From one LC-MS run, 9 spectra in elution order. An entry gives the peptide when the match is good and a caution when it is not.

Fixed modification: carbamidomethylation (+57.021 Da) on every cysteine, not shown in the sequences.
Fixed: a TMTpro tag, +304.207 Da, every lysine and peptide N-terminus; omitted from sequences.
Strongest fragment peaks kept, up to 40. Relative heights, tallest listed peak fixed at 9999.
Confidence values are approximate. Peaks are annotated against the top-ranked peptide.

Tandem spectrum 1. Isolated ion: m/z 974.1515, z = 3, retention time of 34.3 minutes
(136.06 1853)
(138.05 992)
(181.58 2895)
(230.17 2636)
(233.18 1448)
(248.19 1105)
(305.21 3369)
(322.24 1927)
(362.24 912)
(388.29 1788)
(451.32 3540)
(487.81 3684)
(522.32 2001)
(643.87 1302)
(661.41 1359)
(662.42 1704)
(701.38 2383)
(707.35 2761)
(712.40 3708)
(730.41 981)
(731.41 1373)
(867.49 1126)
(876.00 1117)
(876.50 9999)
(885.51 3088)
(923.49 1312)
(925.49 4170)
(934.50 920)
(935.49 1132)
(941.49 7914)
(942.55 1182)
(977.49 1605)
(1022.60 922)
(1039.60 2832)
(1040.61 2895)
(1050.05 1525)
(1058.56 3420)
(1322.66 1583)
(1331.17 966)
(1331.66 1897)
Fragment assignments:
- 451.32: y1
- 487.81: y5 2+
- 362.24: b1
- 707.35: b4
- 977.49: b7
- 522.32: y6-H2O 2+
- 643.87: y9-H2O 2+
- 701.38: y10-NH3 2+
- 923.49: y15-H3PO4 2+
- 1058.56: y18-H3PO4 2+
- 941.49: precursor-H3PO4 3+
- 305.21: cleaved tag
Best candidate: GTEN[Deamidated]GVNGT[Phospho]VTSNGADSPRNRK (prob. 60%) / anything else (prob. 40%)

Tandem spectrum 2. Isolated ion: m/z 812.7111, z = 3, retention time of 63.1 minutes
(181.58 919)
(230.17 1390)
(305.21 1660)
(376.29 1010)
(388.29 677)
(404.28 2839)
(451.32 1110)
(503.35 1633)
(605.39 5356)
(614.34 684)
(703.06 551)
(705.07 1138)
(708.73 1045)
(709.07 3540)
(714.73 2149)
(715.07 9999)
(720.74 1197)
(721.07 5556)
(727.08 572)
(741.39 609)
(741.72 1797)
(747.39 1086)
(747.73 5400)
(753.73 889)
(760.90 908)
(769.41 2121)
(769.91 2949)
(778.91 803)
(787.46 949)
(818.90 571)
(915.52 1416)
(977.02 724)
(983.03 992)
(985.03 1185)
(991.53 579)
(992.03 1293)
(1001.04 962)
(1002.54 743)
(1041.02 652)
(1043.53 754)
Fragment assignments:
- 451.32: y1
- 605.39: y3
- 404.28: b1
- 503.35: b2
- 787.46: b5-H3PO4
- 915.52: b6-H3PO4
- 376.29: a1
- 305.21: cleaved tag
Best candidate: VVSQS[Phospho]QPGSRS[Phospho]SS[Phospho]PGK (prob. 10%) / VVSQS[Phospho]QPGSRSS[Phospho]S[Phospho]PGK (prob. 10%) / VVSQS[Phospho]QPGS[Phospho]RSSS[Phospho]PGK (prob. 10%) / VVS[Phospho]QSQPGSRS[Phospho]SS[Phospho]PGK (prob. 10%) / anything else (prob. 60%)

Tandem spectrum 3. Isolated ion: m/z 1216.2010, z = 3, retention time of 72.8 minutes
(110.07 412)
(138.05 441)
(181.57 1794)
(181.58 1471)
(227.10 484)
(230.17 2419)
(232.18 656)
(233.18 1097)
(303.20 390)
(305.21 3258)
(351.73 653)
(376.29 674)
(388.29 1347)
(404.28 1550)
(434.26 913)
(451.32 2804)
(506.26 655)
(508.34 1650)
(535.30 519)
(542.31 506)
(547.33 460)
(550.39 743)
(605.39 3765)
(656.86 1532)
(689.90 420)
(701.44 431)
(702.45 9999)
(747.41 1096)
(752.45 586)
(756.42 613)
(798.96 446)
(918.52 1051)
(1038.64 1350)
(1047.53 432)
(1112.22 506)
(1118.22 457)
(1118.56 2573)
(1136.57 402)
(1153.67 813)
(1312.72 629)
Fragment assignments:
- 451.32: y1
- 508.34: y2
- 605.39: y3
- 303.20: y3 2+
- 702.45: y4
- 351.73: y4 2+
- 918.52: y6
- 404.28: b1
- 1038.64: b4
- 1153.67: b5
- 689.90: b7-H3PO4 2+
- 747.41: b8-H3PO4 2+
- 376.29: a1
- 227.10: internal EP
- 305.21: cleaved tag
Best candidate: VSKDDRS[Phospho]DIESS[Phospho]S[Phospho]DDEDSEPPGK (prob. 30%) / VSKDDRS[Phospho]DIES[Phospho]SS[Phospho]DDEDSEPPGK (prob. 25%) / VSKDDRS[Phospho]DIES[Phospho]S[Phospho]SDDEDSEPPGK (prob. 25%) / anything else (prob. 20%)

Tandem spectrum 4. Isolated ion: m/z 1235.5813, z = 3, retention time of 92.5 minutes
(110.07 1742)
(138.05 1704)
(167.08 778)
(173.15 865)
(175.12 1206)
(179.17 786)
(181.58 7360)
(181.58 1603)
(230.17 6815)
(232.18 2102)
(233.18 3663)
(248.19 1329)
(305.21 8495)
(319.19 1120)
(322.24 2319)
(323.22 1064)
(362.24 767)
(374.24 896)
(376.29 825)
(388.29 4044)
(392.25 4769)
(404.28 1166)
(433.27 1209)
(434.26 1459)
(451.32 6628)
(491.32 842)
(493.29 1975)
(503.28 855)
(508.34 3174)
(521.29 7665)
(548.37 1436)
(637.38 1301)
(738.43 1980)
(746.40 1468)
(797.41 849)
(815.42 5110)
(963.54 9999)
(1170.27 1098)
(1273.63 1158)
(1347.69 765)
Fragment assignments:
- 451.32: y1
- 508.34: y2
- 637.38: y3
- 319.19: y3 2+
- 738.43: y4
- 963.54: y6
- 392.25: b1
- 521.29: b2
- 746.40: b4
- 491.32: y2-NH3
- 1347.69: y19-H3PO4 2+
- 503.28: b2-H2O
- 815.42: b5-H3PO4
- 493.29: a2
- 305.21: cleaved tag
Best candidate: SEPQS[Phospho]PT[Phospho]EELSEAEN[Deamidated]ESKPQTEGK (prob. 50%) / SEPQS[Phospho]PTEELS[Phospho]EAENESKPQTEGK with an M+1 precursor (prob. 15%) / SEPQS[Phospho]PTEELSEAENES[Phospho]KPQTEGK with an M+1 precursor (prob. 15%) / SEPQS[Phospho]PT[Phospho]EELSEAENESKPQTEGK with an M+1 precursor (prob. 5%)

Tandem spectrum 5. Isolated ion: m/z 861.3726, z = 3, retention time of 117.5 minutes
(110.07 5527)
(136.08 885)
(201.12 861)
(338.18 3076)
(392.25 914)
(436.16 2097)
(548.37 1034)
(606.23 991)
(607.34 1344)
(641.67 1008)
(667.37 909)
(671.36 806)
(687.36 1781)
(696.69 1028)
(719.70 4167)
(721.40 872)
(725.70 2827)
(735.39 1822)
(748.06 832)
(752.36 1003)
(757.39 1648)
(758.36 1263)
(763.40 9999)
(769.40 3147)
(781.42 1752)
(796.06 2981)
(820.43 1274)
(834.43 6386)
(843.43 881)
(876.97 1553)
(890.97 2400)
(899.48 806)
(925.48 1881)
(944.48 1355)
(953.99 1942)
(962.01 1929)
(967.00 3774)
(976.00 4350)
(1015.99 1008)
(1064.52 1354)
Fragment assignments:
- 436.16: y3
- 392.25: b1
- 667.37: b3
- 781.42: b4
- 944.48: b5
- 607.34: b7 2+
- 671.36: b8 2+
- 735.39: b9 2+
- 201.12: y2-H3PO4
- 338.18: y3-H3PO4
- 606.23: y5-H3PO4
- 834.43: b11-H3PO4 2+
- 890.97: b12-H3PO4 2+
- 110.07: imm(H)
- 136.08: imm(Y)
Best candidate: SFQNYIRQQS[Phospho]EIS[Phospho]THS[Phospho]I (prob. 60%) / SFQNYIRQQS[Phospho]EIST[Phospho]HS[Phospho]I (prob. 30%) / SFQNYIRQQS[Phospho]EIS[Phospho]T[Phospho]HSI (prob. 5%)

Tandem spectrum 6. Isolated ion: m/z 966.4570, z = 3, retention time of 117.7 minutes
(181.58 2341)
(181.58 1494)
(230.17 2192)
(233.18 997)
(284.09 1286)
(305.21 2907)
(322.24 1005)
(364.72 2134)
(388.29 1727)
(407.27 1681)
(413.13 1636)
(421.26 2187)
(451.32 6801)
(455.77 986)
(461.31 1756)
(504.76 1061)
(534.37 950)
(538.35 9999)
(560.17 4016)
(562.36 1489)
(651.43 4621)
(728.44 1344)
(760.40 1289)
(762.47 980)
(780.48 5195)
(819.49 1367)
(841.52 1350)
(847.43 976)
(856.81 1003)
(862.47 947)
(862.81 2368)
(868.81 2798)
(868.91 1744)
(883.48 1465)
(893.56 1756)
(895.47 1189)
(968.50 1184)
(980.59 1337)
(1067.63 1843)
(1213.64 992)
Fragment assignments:
- 451.32: y1
- 538.35: y2
- 651.43: y3
- 780.48: y4
- 893.56: y5
- 980.59: y6
- 1067.63: y7
- 461.31: b1
- 562.36: b2
- 762.47: y4-H2O
- 728.44: b4-H3PO4
- 364.72: b4-H3PO4 2+
- 841.52: b5-H3PO4
- 421.26: b5-H3PO4 2+
- 504.76: b6-H3PO4 2+
- 534.37: a2
- 305.21: cleaved tag
Best candidate: RTPS[Phospho]LS[Phospho]SLNS[Phospho]QDSSIEISK (prob. 45%) / RTPS[Phospho]LS[Phospho]S[Phospho]LNSQDSSIEISK (prob. 30%) / anything else (prob. 25%)

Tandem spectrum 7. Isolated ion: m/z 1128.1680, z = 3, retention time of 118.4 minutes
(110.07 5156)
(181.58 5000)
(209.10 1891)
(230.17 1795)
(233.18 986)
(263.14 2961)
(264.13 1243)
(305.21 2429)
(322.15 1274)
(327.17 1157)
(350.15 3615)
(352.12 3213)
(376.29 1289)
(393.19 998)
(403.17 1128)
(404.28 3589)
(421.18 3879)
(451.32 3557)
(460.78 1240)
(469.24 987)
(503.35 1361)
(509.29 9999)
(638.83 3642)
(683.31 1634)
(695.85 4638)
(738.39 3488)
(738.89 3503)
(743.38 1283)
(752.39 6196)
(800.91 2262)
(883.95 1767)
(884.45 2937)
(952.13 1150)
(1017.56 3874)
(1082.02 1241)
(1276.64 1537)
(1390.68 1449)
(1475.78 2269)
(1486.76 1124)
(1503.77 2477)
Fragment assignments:
- 263.14: y2
- 683.31: y6
- 404.28: b1
- 503.35: b2
- 1017.56: b7
- 509.29: b7 2+
- 743.38: b12-H3PO4 2+
- 883.95: b15-H3PO4 2+
- 376.29: a1
- 350.15: internal PDH
- 421.18: internal PDHA
- 110.07: imm(H)
- 305.21: cleaved tag
- 884.45: b15-H3PO4 2+ 13C
Best candidate: VVGGREN[Deamidated]GS[Phospho]DNLPPSPGSGDQT[Phospho]LPDHAPF (prob. 75%) / anything else (prob. 25%)

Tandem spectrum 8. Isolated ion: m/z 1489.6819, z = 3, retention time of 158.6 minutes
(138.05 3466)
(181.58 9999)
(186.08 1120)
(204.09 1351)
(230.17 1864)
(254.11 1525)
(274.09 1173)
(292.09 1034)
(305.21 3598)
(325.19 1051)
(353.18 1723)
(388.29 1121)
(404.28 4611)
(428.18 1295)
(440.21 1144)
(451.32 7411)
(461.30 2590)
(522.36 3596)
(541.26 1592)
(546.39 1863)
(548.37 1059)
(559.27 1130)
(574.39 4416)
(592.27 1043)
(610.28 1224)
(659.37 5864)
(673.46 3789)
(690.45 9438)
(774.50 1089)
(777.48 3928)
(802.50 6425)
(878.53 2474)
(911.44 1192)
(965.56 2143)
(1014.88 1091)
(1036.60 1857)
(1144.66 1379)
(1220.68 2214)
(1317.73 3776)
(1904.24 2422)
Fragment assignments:
- 451.32: y1
- 522.36: y2
- 690.45: y4
- 777.48: y5
- 878.53: y6
- 965.56: y7
- 1036.60: y8
- 1220.68: y10
- 1317.73: y11
- 659.37: y11 2+
- 404.28: b1
- 461.30: b2
- 574.39: b3
- 673.46: b4
- 802.50: b5
- 1144.66: b9
- 546.39: a3
- 774.50: a5
- 353.18: internal PPSA
- 440.21: internal PPSAS
- 541.26: internal PPSAST
- 305.21: cleaved tag
Best candidate: VGIVEPSSATSGDSDDAAPS[Phospho]SSS[Phospho]ILS[Phospho]STPPSASTSPAAK (prob. 5%) / VGIVEPSSATSGDSDDAAPS[Phospho]SS[Phospho]SILS[Phospho]STPPSASTSPAAK (prob. 5%) / VGIVEPSSATSGDSDDAAPS[Phospho]S[Phospho]SSILS[Phospho]STPPSASTSPAAK (prob. 5%) / VGIVEPSSATSGDSDDAAPSS[Phospho]SS[Phospho]ILS[Phospho]STPPSASTSPAAK (prob. 5%) / anything else (prob. 80%)

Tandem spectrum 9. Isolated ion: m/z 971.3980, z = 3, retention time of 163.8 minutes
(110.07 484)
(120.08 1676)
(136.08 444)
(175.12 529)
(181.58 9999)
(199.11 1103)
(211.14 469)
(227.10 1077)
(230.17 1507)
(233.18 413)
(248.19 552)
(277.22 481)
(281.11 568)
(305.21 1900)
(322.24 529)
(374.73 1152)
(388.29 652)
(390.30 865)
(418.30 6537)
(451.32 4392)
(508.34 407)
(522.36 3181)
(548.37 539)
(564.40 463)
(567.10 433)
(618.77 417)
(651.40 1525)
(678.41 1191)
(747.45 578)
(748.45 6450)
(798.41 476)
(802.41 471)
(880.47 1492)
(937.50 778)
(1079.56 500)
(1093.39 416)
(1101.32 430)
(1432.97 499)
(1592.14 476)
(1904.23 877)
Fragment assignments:
- 451.32: y1
- 522.36: y2
- 651.40: y3
- 748.45: y4
- 374.73: y4 2+
- 418.30: b1
- 678.41: b3
- 880.47: b5
- 937.50: b6
- 1079.56: y7-H3PO4
- 390.30: a1
- 199.11: internal PE-CO
- 227.10: internal PE
- 120.08: imm(F)
- 136.08: imm(Y)
- 305.21: cleaved tag
Best candidate: LPYSDGYS[Phospho]DAS[Phospho]DDS[Phospho]FPEAK (prob. 35%) / LPYSDGY[Phospho]S[Phospho]DASDDS[Phospho]FPEAK (prob. 30%) / LPYSDGY[Phospho]SDAS[Phospho]DDS[Phospho]FPEAK (prob. 20%) / LPYSDGY[Phospho]S[Phospho]DAS[Phospho]DDSFPEAK (prob. 10%)

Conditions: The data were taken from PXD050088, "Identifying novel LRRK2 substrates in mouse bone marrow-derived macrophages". The biological material was derived from Mus musculus. The study asks how the Parkinson's disease-linked LRRK2 G2019S variant, and a kinase-dead D1994A mutant, change LRRK2 substrate phosphorylation in mouse bone marrow-derived macrophages after lysosomal damage. Wild-type and mutant macrophages, untreated or treated with LLOMe, were compared by TMTpro 16-plex proteomics and phosphoproteomics with four replicates per condition. Digestion of the proteins employed trypsin. MS instrument: Orbitrap Eclipse | fragmentation: HCD.